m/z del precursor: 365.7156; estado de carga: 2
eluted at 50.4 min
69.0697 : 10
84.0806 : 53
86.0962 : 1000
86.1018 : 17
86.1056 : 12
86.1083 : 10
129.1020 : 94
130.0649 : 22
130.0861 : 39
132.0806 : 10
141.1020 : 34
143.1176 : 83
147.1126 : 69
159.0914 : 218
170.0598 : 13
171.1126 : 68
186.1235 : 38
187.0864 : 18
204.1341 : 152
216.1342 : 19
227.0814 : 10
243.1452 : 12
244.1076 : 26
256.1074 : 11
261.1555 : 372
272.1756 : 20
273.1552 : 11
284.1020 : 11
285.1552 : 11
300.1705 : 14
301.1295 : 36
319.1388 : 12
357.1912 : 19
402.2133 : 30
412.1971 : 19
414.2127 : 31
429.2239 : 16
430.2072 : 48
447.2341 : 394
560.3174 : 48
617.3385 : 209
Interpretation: LGIWGGK (confidence 0.99)
Chemical formula: C35H55N9O8
Intensity explained: 92%
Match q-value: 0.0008
Precursor neutral mass: 729.417 Da
Specificity: one end was not made by the enzyme
Stretches of unproven order: none
Fragment annotation:
84.0806 imm K-NH3
86.0962 imm L/I
129.1020 y1-H2O
130.0861 y1-NH3
143.1176 a2
147.1126 y1
159.0914 imm W
171.1126 b2
186.1235 y2-H2O
204.1341 y2
243.1452 y3-H2O
244.1076 internal WG
261.1555 y3
272.1756 internal IW-CO
300.1705 internal IW
301.1295 internal WGG
357.1912 internal GIW
414.2127 internal GIWG
429.2239 y4-H2O
430.2072 y4-NH3
447.2341 y4
560.3174 y5
617.3385 y6

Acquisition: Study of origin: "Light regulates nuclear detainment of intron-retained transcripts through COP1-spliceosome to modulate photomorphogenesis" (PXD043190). Sample organism: Arabidopsis thaliana. The sample: genotype: DCS3 overexpression (HA tag); treatment: immunoprecipitation bait DCS3 (HA tag). Proteolytic enzyme: trypsin. The measurements used Orbitrap Fusion as the mass spectrometer and HCD for fragmentation.